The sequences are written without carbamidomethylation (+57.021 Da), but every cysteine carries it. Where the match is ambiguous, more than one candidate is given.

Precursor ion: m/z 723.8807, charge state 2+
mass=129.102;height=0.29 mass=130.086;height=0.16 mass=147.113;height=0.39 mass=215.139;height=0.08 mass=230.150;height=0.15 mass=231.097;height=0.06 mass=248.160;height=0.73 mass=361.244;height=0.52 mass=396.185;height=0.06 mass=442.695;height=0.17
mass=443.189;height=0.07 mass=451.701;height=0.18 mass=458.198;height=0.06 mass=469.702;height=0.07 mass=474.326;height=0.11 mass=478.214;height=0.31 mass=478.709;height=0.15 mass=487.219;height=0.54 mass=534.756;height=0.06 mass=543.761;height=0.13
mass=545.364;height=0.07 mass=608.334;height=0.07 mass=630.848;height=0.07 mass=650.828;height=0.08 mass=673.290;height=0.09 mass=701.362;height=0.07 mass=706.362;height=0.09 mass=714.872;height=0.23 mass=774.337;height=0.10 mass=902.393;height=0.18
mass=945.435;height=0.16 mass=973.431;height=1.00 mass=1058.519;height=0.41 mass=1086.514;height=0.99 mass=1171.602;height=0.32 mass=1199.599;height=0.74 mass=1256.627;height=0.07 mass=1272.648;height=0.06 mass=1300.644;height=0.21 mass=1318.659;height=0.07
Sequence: GERDSQTQAILTK (confidence 0.99)
Modifications: none
Theoretical neutral mass: 1445.7474 Da
Error: -0.4 ppm
Share of listed intensity explained: 94%
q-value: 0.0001
Organism: Homo sapiens
Order taken from the database: G1-E2, R3-D4, S5-Q6
Fragment annotation:
129.10 y1-H2O
130.09 y1-NH3
147.11 y1
215.14 internal LT
230.15 y2-H2O
248.16 y2
361.24 y3
442.70 b8-H2O²⁺
443.19 b8-NH3²⁺
451.70 b8²⁺
458.20 b4
474.33 y4
478.21 b9-H2O²⁺
478.71 b9-NH3²⁺
487.22 b9²⁺
534.76 b10-H2O²⁺
543.76 b10²⁺
545.36 y5
630.85 y11²⁺
650.83 b12²⁺
673.29 b6
714.87 parent-H2O²⁺
774.34 b7
902.39 b8
945.44 a9
973.43 b9
1058.52 a10
1086.51 b10
1171.60 a11
1199.60 b11
1272.65 a12
1300.64 b12

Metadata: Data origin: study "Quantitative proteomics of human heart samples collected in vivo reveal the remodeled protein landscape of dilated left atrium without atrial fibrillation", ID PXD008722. Biological source: Homo sapiens. Sample conditions: material: right atrium biopsy; clinical group: mitral valve regurgitation; fraction: 4. Enzymatic digestion was performed using trypsin. For these measurements the instrument was Q Exactive and fragmentation was done by HCD.